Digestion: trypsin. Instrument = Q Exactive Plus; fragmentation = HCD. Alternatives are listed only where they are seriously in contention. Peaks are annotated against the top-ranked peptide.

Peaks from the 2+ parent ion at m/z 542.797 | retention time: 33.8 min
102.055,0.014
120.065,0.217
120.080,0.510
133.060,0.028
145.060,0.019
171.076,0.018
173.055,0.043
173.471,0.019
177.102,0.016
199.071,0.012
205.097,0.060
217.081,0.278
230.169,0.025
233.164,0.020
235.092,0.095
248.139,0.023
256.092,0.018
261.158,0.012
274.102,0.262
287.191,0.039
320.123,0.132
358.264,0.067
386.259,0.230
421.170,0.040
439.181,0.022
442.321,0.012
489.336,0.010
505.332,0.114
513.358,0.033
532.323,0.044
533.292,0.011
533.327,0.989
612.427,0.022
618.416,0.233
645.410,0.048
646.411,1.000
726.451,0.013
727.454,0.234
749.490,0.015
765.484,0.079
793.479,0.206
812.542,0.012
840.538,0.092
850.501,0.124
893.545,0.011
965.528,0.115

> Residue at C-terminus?
Threonine, i.e. T.

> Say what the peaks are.
y(1)-H2O (102.06); y(1) (120.07); imm. F (120.08); int GD-CO (145.06); int GD (173.06); int FG-CO (177.10); int FG (205.10); y(2)-H2O (217.08); tag ion (230.17); int FI-CO (233.16); y(2) (235.09); int FI (261.16); y(3)-H2O (274.10); b(1) (287.19); int FGD (320.12); a(2) (358.26); b(2) (386.26); y(4)-H2O (421.17); y(4) (439.18); a(3) (505.33); b(3) (533.33); a(4) (618.42); b(4) (646.41); a(5) (765.48); b(5) (793.48); b(6) (850.50); b(7) (965.53)

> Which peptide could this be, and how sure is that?
1) (tmt)-GVFIFGDT | very high, 99%